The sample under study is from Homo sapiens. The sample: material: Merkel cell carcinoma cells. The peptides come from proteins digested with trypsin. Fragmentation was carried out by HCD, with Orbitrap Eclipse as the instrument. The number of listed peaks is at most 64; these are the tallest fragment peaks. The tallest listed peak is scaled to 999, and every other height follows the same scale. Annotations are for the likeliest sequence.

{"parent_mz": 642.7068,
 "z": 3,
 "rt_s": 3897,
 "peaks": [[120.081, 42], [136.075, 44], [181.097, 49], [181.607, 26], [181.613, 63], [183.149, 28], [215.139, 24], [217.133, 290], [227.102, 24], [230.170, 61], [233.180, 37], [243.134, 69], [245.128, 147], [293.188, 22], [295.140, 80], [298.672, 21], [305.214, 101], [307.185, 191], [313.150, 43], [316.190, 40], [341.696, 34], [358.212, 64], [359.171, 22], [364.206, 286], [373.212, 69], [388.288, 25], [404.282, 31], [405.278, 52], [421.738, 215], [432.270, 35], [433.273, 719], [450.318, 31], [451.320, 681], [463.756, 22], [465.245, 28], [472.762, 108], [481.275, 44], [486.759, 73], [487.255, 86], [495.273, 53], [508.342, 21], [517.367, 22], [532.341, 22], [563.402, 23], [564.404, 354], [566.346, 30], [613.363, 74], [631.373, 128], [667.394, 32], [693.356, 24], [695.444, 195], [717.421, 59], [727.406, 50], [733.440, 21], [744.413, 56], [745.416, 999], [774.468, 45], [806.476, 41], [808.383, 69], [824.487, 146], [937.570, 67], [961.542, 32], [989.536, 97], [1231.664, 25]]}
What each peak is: 451.320 y1 +K[+304.2071], 564.404 y2 +I, 695.444 y3 +M, 824.487 y4 +E, 937.570 y5 +L, 433.273 b1 +[+304.2071]-Q, 631.373 b3 +PT, 745.416 b4 +N, 989.536 b6 +PF, 1231.664 b8 +LE, 806.476 y4-H2O, 613.363 b3-H2O, 727.406 b4-H2O, 405.278 a1, 717.421 a4, 961.542 a6, 215.139 internal LE-CO, 217.133 internal PF-CO, 243.134 internal LE, 245.128 internal PF, 295.140 internal PTN-H2O, 313.150 internal PTN, 358.212 internal PFL, 359.171 internal NPF, 487.255 internal PFLE, 120.081 imm(F), 305.214 whole tag
Proposed peptide: [+304.2071]-QPTNPFLEMIK[+304.2071], probability 99%
Modified residues: a TMTpro tag on the N-terminus and a TMTpro tag on K11
Calculated monoisotopic mass: 1925.0942 Da
Matched intensity: 70%
Cleavages seen: 8 of 10
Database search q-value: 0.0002
Protein: Sister chromatid cohesion protein PDS5 homolog B (PDS5B, Q9NTI5)